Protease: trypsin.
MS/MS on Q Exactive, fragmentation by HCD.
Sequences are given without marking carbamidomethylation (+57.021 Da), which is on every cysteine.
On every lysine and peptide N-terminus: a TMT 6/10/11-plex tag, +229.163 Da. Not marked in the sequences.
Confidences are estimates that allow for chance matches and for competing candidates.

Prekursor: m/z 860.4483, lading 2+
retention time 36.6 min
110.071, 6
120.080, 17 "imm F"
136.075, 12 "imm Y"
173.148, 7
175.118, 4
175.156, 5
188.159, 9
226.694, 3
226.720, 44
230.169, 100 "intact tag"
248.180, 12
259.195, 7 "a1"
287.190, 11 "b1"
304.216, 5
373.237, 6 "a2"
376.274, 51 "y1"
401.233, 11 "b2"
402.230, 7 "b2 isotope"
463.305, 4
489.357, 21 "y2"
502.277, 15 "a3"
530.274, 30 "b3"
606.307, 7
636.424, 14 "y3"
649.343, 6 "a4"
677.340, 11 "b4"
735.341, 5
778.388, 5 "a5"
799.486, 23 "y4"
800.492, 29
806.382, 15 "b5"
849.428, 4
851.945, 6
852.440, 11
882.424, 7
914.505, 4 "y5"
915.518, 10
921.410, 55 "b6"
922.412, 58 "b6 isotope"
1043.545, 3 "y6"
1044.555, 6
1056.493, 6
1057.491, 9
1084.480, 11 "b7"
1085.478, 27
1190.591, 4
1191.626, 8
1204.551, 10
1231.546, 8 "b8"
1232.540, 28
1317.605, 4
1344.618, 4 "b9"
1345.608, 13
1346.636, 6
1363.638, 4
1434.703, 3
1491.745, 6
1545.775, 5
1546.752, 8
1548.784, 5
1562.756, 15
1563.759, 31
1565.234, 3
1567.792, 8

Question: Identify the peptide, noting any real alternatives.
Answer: GNEFEDYFLK - confident

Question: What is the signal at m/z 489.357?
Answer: Ion: y2. m/z: 489.357. Corresponds to the last 2 residues (LK), charge 1+.